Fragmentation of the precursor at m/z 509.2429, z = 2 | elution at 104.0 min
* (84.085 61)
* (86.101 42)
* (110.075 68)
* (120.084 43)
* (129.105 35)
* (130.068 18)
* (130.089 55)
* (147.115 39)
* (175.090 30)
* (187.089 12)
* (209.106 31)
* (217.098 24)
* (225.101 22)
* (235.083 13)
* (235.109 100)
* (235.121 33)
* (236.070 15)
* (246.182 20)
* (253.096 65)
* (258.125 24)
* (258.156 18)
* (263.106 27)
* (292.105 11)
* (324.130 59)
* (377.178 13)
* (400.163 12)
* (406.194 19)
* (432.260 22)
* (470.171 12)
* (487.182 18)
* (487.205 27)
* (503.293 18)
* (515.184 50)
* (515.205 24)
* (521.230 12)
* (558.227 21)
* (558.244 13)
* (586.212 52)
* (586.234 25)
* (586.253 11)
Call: DFDHAWVK (almost certain, 98%)
Molecular formula: C48H64N12O13
Monoisotopic mass: 1016.4716 Da
Precursor mass error: -0.3 ppm
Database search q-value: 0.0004
What each peak is:
* 147.115 = y_1
* 246.182 = y_2
* 432.260 = y_3
* 503.293 = y_4
* 263.106 = b_2
* 515.184 = b_4
* 586.234 = b_5
* 235.109 = a_2
* 324.130 = int DHA
* 400.163 = int FDH
* 120.084 = imm. F

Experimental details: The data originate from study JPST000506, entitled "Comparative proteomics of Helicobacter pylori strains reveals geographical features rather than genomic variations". Sample details: organism: Helicobacter pylori. For digestion, trypsin was used.